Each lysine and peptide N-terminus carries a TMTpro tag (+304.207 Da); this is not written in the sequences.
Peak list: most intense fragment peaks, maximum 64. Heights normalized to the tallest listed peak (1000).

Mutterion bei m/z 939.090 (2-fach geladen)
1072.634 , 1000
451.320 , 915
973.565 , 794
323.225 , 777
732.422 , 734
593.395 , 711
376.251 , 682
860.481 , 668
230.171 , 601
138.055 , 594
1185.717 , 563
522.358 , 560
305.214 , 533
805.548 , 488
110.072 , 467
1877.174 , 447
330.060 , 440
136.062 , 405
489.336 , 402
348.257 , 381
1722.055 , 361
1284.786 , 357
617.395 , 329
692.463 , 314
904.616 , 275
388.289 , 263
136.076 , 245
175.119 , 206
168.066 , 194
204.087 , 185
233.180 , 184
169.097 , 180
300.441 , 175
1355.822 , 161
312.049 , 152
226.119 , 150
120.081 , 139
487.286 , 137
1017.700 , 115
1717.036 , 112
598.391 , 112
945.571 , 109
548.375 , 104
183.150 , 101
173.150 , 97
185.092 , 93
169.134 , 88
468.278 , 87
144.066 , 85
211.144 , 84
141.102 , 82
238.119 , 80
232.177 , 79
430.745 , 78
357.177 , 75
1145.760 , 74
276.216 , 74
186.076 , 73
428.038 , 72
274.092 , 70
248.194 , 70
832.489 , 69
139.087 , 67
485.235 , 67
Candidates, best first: {"ALQDQLVLVAAK": "99%"}
PTMs: only the fixed ones | Cleavages seen: 11 of 11 | Protein: Angiotensinogen (AGT, P01019) | Taxon: Homo sapiens | Observed mass: 1876.165 Da | Order not fixed by the main ion series: none
Matched peaks: {"y1": 451.320, "y2": 522.358, "y3": 593.395, "y4": 692.463, "y5": 805.548, "y6": 904.616, "y7": 1017.700, "y8": 1145.760, "b1": 376.251, "b2": 489.336, "b3": 617.395, "b4": 732.422, "b5": 860.481, "b6": 973.565, "b7": 1072.634, "b8": 1185.717, "b9": 1284.786, "b10": 1355.822, "a1": 348.257, "a5": 832.489, "a6": 945.571, "p": 1877.174, "internal LQD": 357.177, "internal LQDQ": 485.235, "cleaved tag": 305.214}

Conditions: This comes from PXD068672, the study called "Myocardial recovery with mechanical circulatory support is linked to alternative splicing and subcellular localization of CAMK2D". The sample is from Homo sapiens. Sample details: material: left ventricular myocardium. Digestion: trypsin. Instrument | Q Exactive HF-X. Peaks come from MaxQuant's processed lists, in which most multiply charged fragments are given as 1+.